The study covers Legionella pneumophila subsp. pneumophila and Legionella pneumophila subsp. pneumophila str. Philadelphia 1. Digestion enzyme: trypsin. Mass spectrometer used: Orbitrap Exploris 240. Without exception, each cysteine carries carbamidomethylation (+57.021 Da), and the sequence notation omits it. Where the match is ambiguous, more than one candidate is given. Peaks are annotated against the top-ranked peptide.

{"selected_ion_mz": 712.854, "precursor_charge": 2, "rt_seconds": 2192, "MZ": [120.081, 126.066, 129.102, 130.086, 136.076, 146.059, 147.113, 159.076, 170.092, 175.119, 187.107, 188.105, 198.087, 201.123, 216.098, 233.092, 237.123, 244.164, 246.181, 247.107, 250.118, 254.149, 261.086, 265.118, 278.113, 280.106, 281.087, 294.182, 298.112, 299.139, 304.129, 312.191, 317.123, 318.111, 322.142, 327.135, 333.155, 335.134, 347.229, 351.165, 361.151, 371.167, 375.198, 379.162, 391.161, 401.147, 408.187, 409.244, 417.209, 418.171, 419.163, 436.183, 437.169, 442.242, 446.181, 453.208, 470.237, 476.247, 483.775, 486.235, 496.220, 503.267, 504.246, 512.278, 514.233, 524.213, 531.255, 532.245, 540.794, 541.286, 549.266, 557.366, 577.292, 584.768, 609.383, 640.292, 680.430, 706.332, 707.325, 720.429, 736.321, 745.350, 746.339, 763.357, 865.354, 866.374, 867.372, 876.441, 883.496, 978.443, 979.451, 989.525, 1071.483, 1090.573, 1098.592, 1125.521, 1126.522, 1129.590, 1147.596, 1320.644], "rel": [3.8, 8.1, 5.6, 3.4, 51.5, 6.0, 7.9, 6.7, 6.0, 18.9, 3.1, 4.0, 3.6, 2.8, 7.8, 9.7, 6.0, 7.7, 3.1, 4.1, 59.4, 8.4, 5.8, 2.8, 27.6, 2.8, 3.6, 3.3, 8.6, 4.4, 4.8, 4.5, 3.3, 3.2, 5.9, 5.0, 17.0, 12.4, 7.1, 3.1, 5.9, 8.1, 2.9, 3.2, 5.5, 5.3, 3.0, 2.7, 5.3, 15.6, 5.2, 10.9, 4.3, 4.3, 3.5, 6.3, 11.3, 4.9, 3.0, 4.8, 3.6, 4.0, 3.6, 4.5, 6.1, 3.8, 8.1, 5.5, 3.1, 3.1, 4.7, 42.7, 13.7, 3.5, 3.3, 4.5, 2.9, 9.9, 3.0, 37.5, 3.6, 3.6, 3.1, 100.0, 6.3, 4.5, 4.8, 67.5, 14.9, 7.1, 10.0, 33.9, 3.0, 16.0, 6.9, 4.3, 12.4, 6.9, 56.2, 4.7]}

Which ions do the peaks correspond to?
136.076 Y immonium | 159.076 int(GT) | 175.119 y1 | 250.118 a2 | 261.086 b2-NH3 | 278.113 b2 | 304.129 int(YGT-H2O) | 317.123 b3-H2O | 318.111 b3-NH3 | 322.142 int(YGT) | 335.134 b3 | 375.198 y3 | 408.187 a4 | 418.171 b4-H2O | 436.183 b4 | 476.247 y4 | 531.255 b5-H2O | 549.266 b5 | 577.292 y5 | 706.332 y6 | 745.350 y7-H2O | 763.357 y7 | 876.441 y8 | 989.525 y9 | 1090.573 y10 | 1129.590 y11-H2O | 1147.596 y11

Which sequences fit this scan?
{"NYGTLIGETTAER": 0.99}

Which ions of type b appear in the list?
b2, b3, b4 and b5.

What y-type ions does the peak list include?
y1, y3, y4, y5, y6, y7, y8, y9, y10 and y11.

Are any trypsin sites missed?
There are none.